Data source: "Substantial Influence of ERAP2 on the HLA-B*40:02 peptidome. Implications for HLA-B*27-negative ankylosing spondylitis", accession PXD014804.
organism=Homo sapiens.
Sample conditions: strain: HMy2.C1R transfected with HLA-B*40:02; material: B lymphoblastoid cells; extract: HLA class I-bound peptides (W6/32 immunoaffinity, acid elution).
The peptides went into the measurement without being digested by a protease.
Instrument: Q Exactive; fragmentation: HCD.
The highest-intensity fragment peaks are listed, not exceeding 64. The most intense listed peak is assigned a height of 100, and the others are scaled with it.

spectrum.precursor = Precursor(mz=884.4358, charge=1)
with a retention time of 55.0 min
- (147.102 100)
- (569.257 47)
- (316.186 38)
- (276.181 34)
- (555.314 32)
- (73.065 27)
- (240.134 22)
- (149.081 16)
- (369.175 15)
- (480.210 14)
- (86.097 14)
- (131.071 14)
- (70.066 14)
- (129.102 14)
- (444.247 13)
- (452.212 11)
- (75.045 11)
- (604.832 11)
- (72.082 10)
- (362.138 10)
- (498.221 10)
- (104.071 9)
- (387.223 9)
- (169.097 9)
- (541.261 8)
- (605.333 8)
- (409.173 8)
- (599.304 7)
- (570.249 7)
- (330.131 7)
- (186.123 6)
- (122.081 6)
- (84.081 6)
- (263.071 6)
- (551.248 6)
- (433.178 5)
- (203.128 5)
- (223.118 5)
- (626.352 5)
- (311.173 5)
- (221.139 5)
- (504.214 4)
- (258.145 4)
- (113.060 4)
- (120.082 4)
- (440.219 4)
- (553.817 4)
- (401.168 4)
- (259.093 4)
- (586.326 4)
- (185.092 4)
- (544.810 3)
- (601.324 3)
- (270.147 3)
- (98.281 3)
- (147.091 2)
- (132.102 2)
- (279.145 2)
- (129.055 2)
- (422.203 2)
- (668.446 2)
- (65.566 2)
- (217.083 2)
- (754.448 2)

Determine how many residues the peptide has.
9 amino acid residues.

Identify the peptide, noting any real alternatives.
EEAPAAPSL
Assignment confidence: near certain

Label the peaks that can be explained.
132.102 = y1, 316.186 = y3, 387.223 = y4, 555.314 = y6, 626.352 = y7, 259.093 = b2, 330.131 = b3, 498.221 = b5, 569.257 = b6, 409.173 = b4-H2O, 480.210 = b5-H2O, 551.248 = b6-H2O, 541.261 = a6, 240.134 = APA internal, 311.173 = APAA internal, 369.175 = EAPA internal, 70.066 = immonium P, 86.097 = immonium L/I

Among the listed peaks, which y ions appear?
y1, y3, y4, y6 and y7.

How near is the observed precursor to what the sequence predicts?
The theoretical m/z is 884.4360, which gives an error of -0.2 ppm.